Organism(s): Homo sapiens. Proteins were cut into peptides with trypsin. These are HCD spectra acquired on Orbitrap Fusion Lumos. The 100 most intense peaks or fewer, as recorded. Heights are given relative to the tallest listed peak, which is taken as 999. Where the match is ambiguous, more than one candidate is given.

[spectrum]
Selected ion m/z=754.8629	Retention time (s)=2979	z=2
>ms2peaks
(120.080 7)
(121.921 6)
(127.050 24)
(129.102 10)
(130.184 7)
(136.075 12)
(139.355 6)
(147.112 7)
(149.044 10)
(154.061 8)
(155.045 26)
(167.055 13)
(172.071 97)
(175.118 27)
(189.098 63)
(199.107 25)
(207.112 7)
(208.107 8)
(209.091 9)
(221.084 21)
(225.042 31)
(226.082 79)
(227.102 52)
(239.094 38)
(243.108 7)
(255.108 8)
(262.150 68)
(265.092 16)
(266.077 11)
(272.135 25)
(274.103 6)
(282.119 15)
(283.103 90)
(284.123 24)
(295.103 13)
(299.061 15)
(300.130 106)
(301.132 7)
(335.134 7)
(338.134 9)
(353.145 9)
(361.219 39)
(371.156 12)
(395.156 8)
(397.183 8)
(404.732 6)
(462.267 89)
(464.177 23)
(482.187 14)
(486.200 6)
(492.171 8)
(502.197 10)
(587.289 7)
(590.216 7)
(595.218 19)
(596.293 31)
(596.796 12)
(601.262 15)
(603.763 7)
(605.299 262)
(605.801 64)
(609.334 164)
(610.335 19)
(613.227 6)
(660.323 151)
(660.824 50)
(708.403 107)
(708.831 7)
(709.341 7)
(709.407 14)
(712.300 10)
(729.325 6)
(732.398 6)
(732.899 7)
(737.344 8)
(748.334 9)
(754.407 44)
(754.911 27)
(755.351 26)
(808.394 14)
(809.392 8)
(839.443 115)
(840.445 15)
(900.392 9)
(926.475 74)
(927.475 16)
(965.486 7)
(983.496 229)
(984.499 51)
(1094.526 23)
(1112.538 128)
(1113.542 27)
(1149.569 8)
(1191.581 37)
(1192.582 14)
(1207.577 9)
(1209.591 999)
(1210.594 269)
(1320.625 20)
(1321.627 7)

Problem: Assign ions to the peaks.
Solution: imm. F at 120.080 | b2-H2O at 154.061 | b2-NH3 at 155.045 | b2 at 172.071 | y1 at 175.118 | PE-CO internal at 199.107 | PE-H2O internal at 209.091 | PE internal at 227.102 | NQ internal at 243.108 | y2 at 262.150 | a3 at 272.135 | EGS internal at 274.103 | b3-H2O at 282.119 | b3-NH3 at 283.103 | PEG internal at 284.123 | b3 at 300.130 | b3 M+1 at 301.132 | y3 at 361.219 | PEGS internal at 371.156 | b4 at 397.183 | y4 at 462.267 | PEGSM internal at 502.197 | y11-H2O 2+ at 596.293 | y11-H2O 2+ M+1 at 596.796 | PEGSMV internal at 601.262 | y11 2+ at 605.299 | y11 2+ M+1 at 605.801 | y5 at 609.334 | y5 M+1 at 610.335 | y12-H2O 2+ at 660.323 | y12-H2O 2+ M+1 at 660.824 | y6 at 708.403 | y6 M+1 at 709.407 | y7 at 839.443 | y7 M+1 at 840.445 | b9 at 900.392 | y8 at 926.475 | y8 M+1 at 927.475 | y9-H2O at 965.486 | y9 at 983.496 | y9 M+1 at 984.499 | y10-H2O at 1094.526 | y10 at 1112.538 | y10 M+1 at 1113.542 | y11-H2O at 1191.581 | y11-H2O M+1 at 1192.582 | y11 at 1209.591 | y11 M+1 at 1210.594 | y12-NH3 at 1320.625 | y12-NH3 M+1 at 1321.627

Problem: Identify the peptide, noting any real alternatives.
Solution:
1. GNQPEGSMVFTVSR - 0.99